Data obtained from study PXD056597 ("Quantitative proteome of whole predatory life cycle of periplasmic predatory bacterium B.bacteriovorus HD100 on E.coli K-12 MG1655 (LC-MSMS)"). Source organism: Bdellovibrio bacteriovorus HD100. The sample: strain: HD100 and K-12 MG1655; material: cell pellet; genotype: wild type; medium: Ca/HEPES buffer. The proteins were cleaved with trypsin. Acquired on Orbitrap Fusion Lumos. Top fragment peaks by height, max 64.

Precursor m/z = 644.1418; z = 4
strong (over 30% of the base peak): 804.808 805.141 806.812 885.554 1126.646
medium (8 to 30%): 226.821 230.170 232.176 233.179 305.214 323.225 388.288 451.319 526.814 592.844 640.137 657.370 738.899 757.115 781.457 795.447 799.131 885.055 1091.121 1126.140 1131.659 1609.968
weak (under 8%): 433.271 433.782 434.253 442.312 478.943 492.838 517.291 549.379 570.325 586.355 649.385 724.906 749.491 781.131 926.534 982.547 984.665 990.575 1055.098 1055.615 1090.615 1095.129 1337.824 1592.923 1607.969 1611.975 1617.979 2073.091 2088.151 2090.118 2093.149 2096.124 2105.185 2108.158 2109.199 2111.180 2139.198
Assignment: [TMTpro]-EK[TMTpro]GEFNYLTK[TMTpro]K[TMTpro]
Chance of being right: 0.90
Mods: a TMTpro tag on the N-terminus, a TMTpro tag on K2, a TMTpro tag on K10 and a TMTpro tag on K11
Molecular formula: C94[13C]28H197N19[15N]8O31
Theoretical neutral mass: 2572.5371 Da
Precursor mass error: +0.4 ppm
From protein: Small ribosomal subunit protein uS2 (rpsB, Q6MGY6)
Position in protein: 122-132
Species: Bdellovibrio bacteriovorus
Order not shown by the fragments: G3-E4, F5-N6
Identified fragments:
  451.319 y1
  738.899 b7^2+
  657.370 b6^2+
  305.214 intact tag
  526.814 b4^2+
  795.447 b8^2+
  549.379 y4^2+
  434.253 b1
  492.838 y3^2+
  984.665 y3
  442.312 y2^2+
  433.782 b2^2+